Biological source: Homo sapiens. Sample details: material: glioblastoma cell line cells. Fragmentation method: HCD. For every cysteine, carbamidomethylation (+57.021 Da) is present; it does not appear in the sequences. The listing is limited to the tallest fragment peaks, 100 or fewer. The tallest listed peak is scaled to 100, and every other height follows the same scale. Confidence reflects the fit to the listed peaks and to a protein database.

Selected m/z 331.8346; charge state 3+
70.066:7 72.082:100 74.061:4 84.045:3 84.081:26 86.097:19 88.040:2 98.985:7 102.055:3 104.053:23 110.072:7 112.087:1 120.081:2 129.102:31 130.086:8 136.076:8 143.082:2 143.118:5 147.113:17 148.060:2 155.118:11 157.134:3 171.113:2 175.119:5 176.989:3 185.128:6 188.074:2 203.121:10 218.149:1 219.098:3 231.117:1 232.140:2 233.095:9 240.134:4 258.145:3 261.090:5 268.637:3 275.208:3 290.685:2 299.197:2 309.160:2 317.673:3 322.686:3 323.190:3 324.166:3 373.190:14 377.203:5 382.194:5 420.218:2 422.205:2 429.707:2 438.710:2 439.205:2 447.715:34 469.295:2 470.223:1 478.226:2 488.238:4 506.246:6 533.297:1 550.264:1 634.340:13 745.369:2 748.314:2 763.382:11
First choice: VMEKETEK
Probability correct: 99%
Lower-ranked matches: -
Modified residues: none | Elemental formula: C41H72N10O16S | Theoretical neutral mass: 992.4848 Da | Error: -2.9 ppm | Backbone bonds with an ion: 6 of 7 | Measured neutral mass: 992.482 Da
Peaks accounted for:
mz,ion
147.113,y1
74.061,y1^2
377.203,y3
506.246,y4
634.340,y5
317.673,y5^2
763.382,y6
382.194,y6^2
447.715,y7^2
231.117,b2
129.102,y1-18
130.086,y1-17
258.145,y2-18
488.238,y4-18
309.160,y5-17^2
745.369,y6-18
373.190,y6-18^2
438.710,y7-18^2
439.205,y7-17^2
203.121,a2
233.095,int(ME-28)
261.090,int(ME)
72.082,V immonium
84.045,E-18 immonium
84.081,K-17 immonium
102.055,E immonium
104.053,M immonium